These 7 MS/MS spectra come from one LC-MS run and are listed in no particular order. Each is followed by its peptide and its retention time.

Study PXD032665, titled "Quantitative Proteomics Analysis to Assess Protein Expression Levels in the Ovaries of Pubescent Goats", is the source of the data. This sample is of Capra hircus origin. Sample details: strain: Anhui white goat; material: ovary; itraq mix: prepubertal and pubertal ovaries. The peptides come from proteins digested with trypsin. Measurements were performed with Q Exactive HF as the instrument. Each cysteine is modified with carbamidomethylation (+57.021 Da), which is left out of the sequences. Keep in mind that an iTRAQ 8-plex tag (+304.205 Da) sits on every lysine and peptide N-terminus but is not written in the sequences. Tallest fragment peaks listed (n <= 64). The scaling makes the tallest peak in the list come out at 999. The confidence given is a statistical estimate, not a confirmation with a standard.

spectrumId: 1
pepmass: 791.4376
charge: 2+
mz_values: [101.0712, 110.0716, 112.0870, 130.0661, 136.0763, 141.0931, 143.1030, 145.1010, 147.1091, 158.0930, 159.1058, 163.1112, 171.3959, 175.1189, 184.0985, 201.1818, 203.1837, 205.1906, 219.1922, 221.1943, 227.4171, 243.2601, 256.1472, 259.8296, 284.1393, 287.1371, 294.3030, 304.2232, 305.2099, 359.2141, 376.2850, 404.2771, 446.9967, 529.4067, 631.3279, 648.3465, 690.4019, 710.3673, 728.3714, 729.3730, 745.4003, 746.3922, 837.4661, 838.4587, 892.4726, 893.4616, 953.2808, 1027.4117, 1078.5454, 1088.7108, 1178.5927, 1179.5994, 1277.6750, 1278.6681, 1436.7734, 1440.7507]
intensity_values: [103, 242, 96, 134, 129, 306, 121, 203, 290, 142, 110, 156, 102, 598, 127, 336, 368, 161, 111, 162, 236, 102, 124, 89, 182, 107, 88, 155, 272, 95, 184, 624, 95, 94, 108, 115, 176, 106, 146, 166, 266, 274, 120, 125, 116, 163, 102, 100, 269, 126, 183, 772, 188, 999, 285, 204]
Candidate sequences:
1) VTGQFPWSSLR, 0.99
Peak assignments: 175.1189 is y1 +R; 648.3465 is y5; 745.4003 is y6 +P; 892.4726 is y7 +F; 1178.5927 is y10 +TGQ; 404.2771 is b1 +V; 690.4019 is b4 +TGQ; 837.4661 is b5 +F; 158.0930 is y1-NH3; 631.3279 is y5-NH3; 728.3714 is y6-NH3; 376.2850 is a1; 287.1371 is int TGQ; 101.0712 is imm. Q; 112.0870 is imm. R-NH3; 305.2099 is tag ion
Recorded at 50.1 min

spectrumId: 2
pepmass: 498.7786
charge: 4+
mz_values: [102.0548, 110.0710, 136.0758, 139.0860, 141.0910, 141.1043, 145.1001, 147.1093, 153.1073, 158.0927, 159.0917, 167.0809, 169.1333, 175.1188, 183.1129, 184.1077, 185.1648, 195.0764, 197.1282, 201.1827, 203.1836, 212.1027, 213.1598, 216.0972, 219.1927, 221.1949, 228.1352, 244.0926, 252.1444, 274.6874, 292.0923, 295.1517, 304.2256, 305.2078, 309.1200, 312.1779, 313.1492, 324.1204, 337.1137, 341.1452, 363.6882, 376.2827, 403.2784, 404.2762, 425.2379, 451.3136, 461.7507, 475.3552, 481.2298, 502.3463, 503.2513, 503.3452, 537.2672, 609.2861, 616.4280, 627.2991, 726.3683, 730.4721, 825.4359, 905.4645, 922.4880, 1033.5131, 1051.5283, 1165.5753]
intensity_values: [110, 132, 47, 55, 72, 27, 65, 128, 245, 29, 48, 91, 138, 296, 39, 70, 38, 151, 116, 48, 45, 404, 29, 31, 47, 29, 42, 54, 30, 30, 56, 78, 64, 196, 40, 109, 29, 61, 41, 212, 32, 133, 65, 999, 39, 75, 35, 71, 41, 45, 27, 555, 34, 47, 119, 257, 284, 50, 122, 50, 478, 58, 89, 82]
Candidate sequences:
1) VVLNPNEPVVEWHR, 0.99
Peak assignments: 175.1188 is y1 +R; 312.1779 is y2 +H; 627.2991 is y4 +EW; 726.3683 is y5 +V; 363.6882 is y5++; 825.4359 is y6 +V; 922.4880 is y7 +P; 461.7507 is y7++; 1051.5283 is y8 +E; 1165.5753 is y9 +N; 404.2762 is b1 +V; 503.3452 is b2 +V; 616.4280 is b3 +L; 730.4721 is b4 +N; 158.0927 is y1-NH3; 295.1517 is y2-NH3; 481.2298 is y3-NH3; 609.2861 is y4-H2O; 905.4645 is y7-NH3; 1033.5131 is y8-H2O; 376.2827 is a1; 475.3552 is a2; 169.1333 is int PV-CO; 184.1077 is int NP-CO; 185.1648 is int VL-CO; 197.1282 is int PV; 212.1027 is int NP; 213.1598 is int VL; 216.0972 is int NE-CO; 228.1352 is int LN; 244.0926 is int NE; 341.1452 is int PNE; 425.2379 is int EPVV; 537.2672 is int PNEPV; 102.0548 is imm. E; 110.0710 is imm. H; 159.0917 is imm. W
Recorded at 43.8 min

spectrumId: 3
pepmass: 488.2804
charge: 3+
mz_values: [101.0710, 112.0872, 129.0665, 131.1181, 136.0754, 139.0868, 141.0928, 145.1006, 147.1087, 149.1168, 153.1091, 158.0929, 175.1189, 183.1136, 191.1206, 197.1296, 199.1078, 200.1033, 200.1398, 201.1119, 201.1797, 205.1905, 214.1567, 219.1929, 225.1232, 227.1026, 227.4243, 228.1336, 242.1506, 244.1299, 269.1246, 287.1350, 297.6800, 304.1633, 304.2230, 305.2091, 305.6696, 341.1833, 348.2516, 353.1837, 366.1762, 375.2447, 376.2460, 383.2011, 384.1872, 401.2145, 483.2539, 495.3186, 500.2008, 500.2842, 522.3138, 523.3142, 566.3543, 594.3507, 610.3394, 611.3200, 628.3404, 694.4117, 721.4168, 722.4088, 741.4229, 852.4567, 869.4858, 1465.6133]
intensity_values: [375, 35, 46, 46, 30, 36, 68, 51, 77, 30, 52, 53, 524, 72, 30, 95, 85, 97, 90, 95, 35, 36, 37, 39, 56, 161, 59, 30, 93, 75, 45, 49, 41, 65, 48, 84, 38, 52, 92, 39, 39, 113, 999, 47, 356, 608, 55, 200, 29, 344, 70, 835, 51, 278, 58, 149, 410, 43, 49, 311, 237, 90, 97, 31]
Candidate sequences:
1) AFAQLQVPER, 0.99
Peak assignments: 175.1189 is y1 +R; 304.1633 is y2 +E; 401.2145 is y3 +P; 201.1119 is y3++; 500.2842 is y4 +V; 628.3404 is y5 +Q; 741.4229 is y6 +L; 869.4858 is y7 +Q; 376.2460 is b1 +A; 523.3142 is b2 +F; 594.3507 is b3 +A; 722.4088 is b4 +Q; 158.0929 is y1-NH3; 287.1350 is y2-NH3; 383.2011 is y3-H2O; 384.1872 is y3-NH3; 483.2539 is y4-NH3; 610.3394 is y5-H2O; 611.3200 is y5-NH3; 305.6696 is y5-H2O++; 852.4567 is y7-NH3; 348.2516 is a1; 495.3186 is a2; 566.3543 is a3; 197.1296 is int VP; 199.1078 is int PE-CO; 200.1033 is int AQ; 200.1398 is int QV-CO; 214.1567 is int QL-CO; 227.1026 is int PE; 228.1336 is int QV; 242.1506 is int QL; 101.0710 is imm. Q; 112.0872 is imm. R-NH3
Recorded at 41.6 min

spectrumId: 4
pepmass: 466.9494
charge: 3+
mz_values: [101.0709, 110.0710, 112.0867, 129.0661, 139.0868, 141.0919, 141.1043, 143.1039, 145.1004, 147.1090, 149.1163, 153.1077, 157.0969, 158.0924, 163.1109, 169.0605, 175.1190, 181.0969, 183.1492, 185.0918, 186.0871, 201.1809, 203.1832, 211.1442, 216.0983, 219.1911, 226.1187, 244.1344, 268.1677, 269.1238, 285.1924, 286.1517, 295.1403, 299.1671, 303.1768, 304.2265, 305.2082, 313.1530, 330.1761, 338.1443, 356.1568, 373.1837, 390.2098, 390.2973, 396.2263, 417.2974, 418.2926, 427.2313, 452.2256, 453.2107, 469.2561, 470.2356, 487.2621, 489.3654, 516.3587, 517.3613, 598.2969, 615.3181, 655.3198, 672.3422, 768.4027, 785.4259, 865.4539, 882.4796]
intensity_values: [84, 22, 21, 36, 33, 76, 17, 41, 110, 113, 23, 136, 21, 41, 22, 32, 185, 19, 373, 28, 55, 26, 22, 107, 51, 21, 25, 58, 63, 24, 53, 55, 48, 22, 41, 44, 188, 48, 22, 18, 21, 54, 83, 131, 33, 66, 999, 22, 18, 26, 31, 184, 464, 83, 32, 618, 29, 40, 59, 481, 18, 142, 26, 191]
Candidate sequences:
1) IVPIGQPSQR, 0.99
Peak assignments: 175.1190 is y1 +R; 303.1768 is y2 +Q; 390.2098 is y3 +S; 487.2621 is y4 +P; 244.1344 is y4++; 615.3181 is y5 +Q; 672.3422 is y6 +G; 785.4259 is y7 +I; 882.4796 is y8 +P; 418.2926 is b1 +I; 517.3613 is b2 +V; 158.0924 is y1-NH3; 286.1517 is y2-NH3; 373.1837 is y3-NH3; 469.2561 is y4-H2O; 470.2356 is y4-NH3; 598.2969 is y5-NH3; 655.3198 is y6-NH3; 768.4027 is y7-NH3; 865.4539 is y8-NH3; 390.2973 is a1; 489.3654 is a2; 157.0969 is int PS-CO; 183.1492 is int PI-CO; 185.0918 is int PS; 186.0871 is int GQ; 211.1442 is int PI; 216.0983 is int SQ; 226.1187 is int QP; 268.1677 is int PIG; 295.1403 is int QPS-H2O; 313.1530 is int QPS; 396.2263 is int PIGQ; 101.0709 is imm. Q; 112.0867 is imm. R-NH3
Recorded at 36.9 min

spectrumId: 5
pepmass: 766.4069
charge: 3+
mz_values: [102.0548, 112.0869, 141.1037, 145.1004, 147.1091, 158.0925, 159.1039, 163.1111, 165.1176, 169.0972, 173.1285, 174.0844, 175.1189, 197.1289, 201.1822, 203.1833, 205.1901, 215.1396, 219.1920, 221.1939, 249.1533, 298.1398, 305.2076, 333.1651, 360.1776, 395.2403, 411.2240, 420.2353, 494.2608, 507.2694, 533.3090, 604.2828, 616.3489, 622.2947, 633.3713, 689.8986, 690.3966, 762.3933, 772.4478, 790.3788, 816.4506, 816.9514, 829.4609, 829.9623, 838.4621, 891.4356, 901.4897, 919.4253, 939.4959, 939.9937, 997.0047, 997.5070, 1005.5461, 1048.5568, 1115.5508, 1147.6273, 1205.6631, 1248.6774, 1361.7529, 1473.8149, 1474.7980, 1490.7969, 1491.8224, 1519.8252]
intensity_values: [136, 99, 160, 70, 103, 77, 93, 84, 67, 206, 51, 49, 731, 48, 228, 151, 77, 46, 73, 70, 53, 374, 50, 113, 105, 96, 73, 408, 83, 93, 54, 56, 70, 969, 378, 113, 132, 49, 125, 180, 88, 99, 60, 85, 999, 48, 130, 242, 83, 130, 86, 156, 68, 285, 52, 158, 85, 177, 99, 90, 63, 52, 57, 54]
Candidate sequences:
1) DSDPAELTVFERPTFLR, 0.99
Peak assignments: 175.1189 is y1 +R; 633.3713 is y5; 395.2403 is y6++ +R; 689.8986 is y11++; 838.4621 is y14++ +PAE; 939.4959 is y16++ +SD; 420.2353 is b1 +D; 507.2694 is b2 +S; 622.2947 is b3 +D; 790.3788 is b5 +PA; 919.4253 is b6 +E; 158.0925 is y1-NH3; 616.3489 is y5-NH3; 772.4478 is y6-NH3; 901.4897 is y7-NH3; 1048.5568 is y8-NH3; 1147.6273 is y9-NH3; 1248.6774 is y10-NH3; 1361.7529 is y11-NH3; 1490.7969 is y12-NH3; 829.4609 is y14-H2O++; 829.9623 is y14-NH3++; 604.2828 is b3-H2O; 1115.5508 is b8-H2O; 997.0047 is b15-NH3++; 762.3933 is a5; 891.4356 is a6; 141.1037 is int PA-CO; 169.0972 is int PA; 197.1289 is int LT-H2O; 215.1396 is int LT; 298.1398 is int PAE; 411.2240 is int PAEL; 102.0548 is imm. E; 112.0869 is imm. R-NH3; 690.3966 is y11++ isotope; 939.9937 is y16++ isotope; 997.5070 is b15-NH3++ isotope
Recorded at 51.0 min

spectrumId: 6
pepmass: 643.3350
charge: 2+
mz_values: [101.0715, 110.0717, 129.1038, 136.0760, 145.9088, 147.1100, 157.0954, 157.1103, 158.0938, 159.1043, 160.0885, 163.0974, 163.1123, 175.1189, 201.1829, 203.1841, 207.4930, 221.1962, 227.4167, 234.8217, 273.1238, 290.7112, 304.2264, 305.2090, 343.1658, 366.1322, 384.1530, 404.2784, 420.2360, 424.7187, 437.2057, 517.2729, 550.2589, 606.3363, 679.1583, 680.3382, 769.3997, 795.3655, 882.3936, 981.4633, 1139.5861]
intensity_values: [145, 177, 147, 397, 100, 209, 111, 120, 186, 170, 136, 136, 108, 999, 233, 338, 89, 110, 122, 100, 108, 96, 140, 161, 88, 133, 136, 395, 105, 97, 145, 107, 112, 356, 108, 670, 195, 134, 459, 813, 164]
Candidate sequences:
1) VSDYVQDR, 0.98
Peak assignments: 175.1189 is y1 +R; 517.2729 is y4 +VQD; 680.3382 is y5 +Y; 795.3655 is y6 +D; 882.3936 is y7 +S; 404.2784 is b1 +V; 606.3363 is b3 +SD; 769.3997 is b4 +Y; 158.0938 is y1-NH3; 273.1238 is y2-NH3; 366.1322 is int SDY; 101.0715 is imm. Q; 136.0760 is imm. Y
Recorded at 30.6 min

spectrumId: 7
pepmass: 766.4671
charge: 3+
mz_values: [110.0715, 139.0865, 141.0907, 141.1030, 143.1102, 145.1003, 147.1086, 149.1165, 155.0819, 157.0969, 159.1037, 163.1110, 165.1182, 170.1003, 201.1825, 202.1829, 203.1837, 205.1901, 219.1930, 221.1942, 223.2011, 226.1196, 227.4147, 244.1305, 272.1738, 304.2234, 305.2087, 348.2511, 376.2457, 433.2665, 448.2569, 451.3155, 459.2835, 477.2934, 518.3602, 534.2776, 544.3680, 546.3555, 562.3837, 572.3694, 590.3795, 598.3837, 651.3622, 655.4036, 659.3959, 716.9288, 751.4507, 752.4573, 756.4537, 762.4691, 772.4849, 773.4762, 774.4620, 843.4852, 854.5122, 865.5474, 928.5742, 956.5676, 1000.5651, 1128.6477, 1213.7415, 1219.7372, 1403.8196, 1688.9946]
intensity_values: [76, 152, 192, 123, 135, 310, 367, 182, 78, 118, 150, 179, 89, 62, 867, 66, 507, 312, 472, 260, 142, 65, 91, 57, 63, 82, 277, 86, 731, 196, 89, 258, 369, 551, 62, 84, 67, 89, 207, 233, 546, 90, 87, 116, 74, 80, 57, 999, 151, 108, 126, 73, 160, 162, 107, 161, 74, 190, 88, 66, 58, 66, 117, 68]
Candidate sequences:
1) ATLPSPEKLPGFK, 0.99
Peak assignments: 451.3155 is y1 +K; 598.3837 is y2 +F; 655.4036 is y3 +G; 752.4573 is y4 +P; 865.5474 is y5 +L; 762.4691 is y8++ +PEK; 854.5122 is y10++ +PS; 376.2457 is b1 +A; 477.2934 is b2 +T; 590.3795 is b3 +L; 774.4620 is b5 +PS; 1000.5651 is b7 +PE; 716.9288 is b8++ +K; 773.4762 is b9++ +L; 459.2835 is b2-H2O; 572.3694 is b3-H2O; 756.4537 is b5-H2O; 348.2511 is a1; 562.3837 is a3; 155.0819 is int PG; 659.3959 is int PEK; 772.4849 is int PEKL; 843.4852 is int PSPEK; 956.5676 is int PSPEKL; 305.2087 is tag ion
Recorded at 42.6 min